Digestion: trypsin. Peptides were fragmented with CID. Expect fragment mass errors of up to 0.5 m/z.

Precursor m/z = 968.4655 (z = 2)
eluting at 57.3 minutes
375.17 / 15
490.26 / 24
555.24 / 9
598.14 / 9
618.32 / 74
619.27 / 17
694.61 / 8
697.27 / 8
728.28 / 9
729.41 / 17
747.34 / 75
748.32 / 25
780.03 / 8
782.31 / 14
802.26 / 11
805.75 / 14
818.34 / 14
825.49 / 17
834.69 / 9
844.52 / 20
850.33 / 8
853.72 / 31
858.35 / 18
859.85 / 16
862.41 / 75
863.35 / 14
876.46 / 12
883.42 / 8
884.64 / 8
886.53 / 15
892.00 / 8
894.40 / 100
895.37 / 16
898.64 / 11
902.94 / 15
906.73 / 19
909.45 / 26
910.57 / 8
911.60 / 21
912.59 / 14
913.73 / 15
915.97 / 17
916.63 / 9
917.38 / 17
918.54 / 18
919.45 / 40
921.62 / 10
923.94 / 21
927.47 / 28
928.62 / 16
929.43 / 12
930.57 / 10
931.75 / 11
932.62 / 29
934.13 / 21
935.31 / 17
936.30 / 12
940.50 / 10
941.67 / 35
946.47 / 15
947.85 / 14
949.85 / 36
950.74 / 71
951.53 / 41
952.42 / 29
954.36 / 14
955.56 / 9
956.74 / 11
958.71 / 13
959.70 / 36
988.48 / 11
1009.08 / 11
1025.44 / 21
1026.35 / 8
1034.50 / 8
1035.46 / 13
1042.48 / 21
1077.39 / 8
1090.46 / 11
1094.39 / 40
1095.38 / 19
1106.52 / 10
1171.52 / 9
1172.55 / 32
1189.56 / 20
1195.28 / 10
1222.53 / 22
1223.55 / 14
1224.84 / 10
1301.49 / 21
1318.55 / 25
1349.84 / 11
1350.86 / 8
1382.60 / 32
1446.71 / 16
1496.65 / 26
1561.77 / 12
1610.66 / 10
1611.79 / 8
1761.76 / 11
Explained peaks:
  375.17 y3 +SLR
  490.26 y4 +D
  618.32 y6 +GA
  747.34 y7 +E
  894.40 y8 +F
  1094.39 y10 +EA
  1222.53 y11 +Q
  1382.60 y12 +C(cam)
  1496.65 y13 +N
  1610.66 y14 +N
  862.41 y15^2+ +L
  1042.48 b9
  1189.56 b10 +F
  1318.55 b11 +E
  1446.71 b13 +GA
  1561.77 b14 +D
  1761.76 b16 +SL
  697.27 b6-17
  954.36 b8-17
  1025.44 b9-17
  1171.52 b10-18
  1172.55 b10-17
  959.70 precursor-18^2+
  619.27 y6 isotope
  748.32 y7 isotope
  895.37 y8 isotope
  1026.35 b9-17 isotope
  1095.38 y10 isotope
  1223.55 y11 isotope
  1611.79 y14 isotope
Match: VLLNNC(cam)QEAFEGADSLR 99%
PTMs: carbamidomethylation on C6; Molecular formula: C81H130N24O29S; Calculated mass: 1934.9156 Da; Explained intensity: 42%; Bonds covered: 12 of 16; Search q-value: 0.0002; Residues whose order the peaks leave open: V1-L2, E8-A9, G12-A13, S15-L16